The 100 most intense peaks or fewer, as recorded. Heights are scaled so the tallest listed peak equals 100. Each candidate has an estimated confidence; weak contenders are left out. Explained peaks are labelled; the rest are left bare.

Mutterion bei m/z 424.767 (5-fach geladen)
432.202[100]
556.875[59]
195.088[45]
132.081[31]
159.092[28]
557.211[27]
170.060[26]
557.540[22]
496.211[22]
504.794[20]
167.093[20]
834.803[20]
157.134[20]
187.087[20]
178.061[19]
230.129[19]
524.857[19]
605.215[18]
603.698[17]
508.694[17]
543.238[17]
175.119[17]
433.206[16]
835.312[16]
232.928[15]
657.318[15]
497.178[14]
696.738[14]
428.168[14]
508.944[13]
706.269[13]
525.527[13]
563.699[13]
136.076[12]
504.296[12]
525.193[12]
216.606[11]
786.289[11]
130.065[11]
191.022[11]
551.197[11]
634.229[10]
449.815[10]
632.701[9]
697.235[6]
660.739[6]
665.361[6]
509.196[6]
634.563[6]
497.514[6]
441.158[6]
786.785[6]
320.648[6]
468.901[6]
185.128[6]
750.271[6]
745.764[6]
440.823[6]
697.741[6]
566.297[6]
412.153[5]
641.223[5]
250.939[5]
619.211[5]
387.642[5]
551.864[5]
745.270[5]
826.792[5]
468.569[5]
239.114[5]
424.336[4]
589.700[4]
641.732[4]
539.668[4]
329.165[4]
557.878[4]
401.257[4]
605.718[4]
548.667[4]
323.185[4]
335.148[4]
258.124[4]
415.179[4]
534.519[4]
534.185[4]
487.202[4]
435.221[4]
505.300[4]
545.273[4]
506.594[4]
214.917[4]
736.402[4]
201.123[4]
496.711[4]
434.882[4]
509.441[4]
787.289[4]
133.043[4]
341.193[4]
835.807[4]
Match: unidentified
Neutral mass: 2118.799 Da

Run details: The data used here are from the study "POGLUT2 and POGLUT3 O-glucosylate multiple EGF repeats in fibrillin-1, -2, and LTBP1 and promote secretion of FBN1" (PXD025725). The sample is from Homo sapiens. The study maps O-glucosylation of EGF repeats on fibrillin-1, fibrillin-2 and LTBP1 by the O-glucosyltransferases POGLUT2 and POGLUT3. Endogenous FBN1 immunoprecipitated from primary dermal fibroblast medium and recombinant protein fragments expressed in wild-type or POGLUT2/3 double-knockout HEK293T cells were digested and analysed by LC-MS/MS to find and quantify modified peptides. Sample conditions: strain: HEK293T; material: recombinant protein purified from conditioned medium; genotype: wild type; protein: FBN2 N-terminal fragment. Proteins were cut into peptides with trypsin. The spectra come from Q Exactive, and fragmentation was by HCD.